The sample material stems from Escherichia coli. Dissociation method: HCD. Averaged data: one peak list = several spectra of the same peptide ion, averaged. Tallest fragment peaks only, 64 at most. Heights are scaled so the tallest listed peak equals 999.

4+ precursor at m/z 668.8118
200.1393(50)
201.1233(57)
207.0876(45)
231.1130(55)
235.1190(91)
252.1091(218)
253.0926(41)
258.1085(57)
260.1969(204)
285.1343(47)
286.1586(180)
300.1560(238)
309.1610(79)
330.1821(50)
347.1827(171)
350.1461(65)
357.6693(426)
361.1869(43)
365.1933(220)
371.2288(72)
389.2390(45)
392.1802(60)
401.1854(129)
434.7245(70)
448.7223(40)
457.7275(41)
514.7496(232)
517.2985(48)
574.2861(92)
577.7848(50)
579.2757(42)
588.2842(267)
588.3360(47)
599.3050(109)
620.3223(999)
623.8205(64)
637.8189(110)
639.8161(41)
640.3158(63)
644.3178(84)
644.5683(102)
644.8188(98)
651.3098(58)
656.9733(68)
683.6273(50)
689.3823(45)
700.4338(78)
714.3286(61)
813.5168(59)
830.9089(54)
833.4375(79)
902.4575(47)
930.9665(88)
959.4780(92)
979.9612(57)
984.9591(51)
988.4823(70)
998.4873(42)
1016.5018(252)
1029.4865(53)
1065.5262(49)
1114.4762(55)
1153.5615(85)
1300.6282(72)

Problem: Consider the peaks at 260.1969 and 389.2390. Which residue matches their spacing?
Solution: Gap: 129.0421 | Match: glutamate (E) | Residue mass: 129.0426

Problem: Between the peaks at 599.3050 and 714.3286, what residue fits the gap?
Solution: Gap 115.0236: asparagine (N) with deamidation, residue mass 115.0269.

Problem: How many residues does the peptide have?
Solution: Its length is 24 residues.

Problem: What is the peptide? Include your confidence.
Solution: HNLPHN(deam)SLNFVFHGGS(ph)GSTAQEIK
P(correct): 85%
Could also be: HNLPHN(deam)SLNFVFHGGSGS(ph)TAQEIK, probability 15%
The site of the modification is ambiguous.

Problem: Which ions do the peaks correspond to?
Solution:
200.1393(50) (unknown)
201.1233(57) (internal SL)
207.0876(45) (unknown)
231.1130(55) (unknown)
235.1190(91) (internal PH)
252.1091(218) (b2)
253.0926(41) (internal HN(deam))
258.1085(57) (internal QE)
260.1969(204) (y2)
285.1343(47) (internal FH)
286.1586(180) (y5-NH3++)
300.1560(238) (b5++)
309.1610(79) (unknown)
330.1821(50) (unknown)
347.1827(171) (b3-H2O)
350.1461(65) (internal PHN(deam))
357.6693(426) (b6++)
361.1869(43) (internal NFV)
365.1933(220) (b3)
371.2288(72) (y3-H2O)
389.2390(45) (y3)
392.1802(60) (b7-H2O++)
401.1854(129) (b7++)
434.7245(70) (unknown)
448.7223(40) (b8-H2O++)
457.7275(41) (b8++)
514.7496(232) (b9++)
517.2985(48) (y4)
574.2861(92) (unknown)
577.7848(50) (unknown)
579.2757(42) (b10-H2O++)
588.2842(267) (b10++)
588.3360(47) (y5)
599.3050(109) (b5)
620.3223(999) (unknown)
623.8205(64) (unknown)
637.8189(110) (b11++)
639.8161(41) (unknown)
640.3158(63) (unknown)
644.3178(84) (precursor-H3PO4++++)
644.5683(102) (precursor-H3PO4++++ 13C)
644.8188(98) (precursor-H3PO4++++ 13C2)
651.3098(58) (unknown)
656.9733(68) (unknown)
683.6273(50) (unknown)
689.3823(45) (y6)
700.4338(78) (unknown)
714.3286(61) (b6)
813.5168(59) (unknown)
830.9089(54) (y16-H3PO4++)
833.4375(79) (y8)
902.4575(47) (y9-H3PO4)
930.9665(88) (y18-H3PO4++)
959.4780(92) (y10-H3PO4)
979.9612(57) (y18++)
984.9591(51) (unknown)
988.4823(70) (y19-H3PO4++)
998.4873(42) (unknown)
1016.5018(252) (y11-H3PO4)
1029.4865(53) (b20-H3PO4++)
1065.5262(49) (unknown)
1114.4762(55) (y11)
1153.5615(85) (y12-H3PO4)
1300.6282(72) (y13-H3PO4)

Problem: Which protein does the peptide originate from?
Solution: Fructose-bisphosphate aldolase class 2 (fbaA, P0AB71), residues 253 to 276.

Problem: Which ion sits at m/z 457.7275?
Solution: At m/z 457.7275 the ion is b8++, which denotes the first 8 residues (HNLPHNSL), charge 2+.

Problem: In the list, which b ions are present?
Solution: b2, b3, b5, b6, b7, b8, b9, b10 and b11.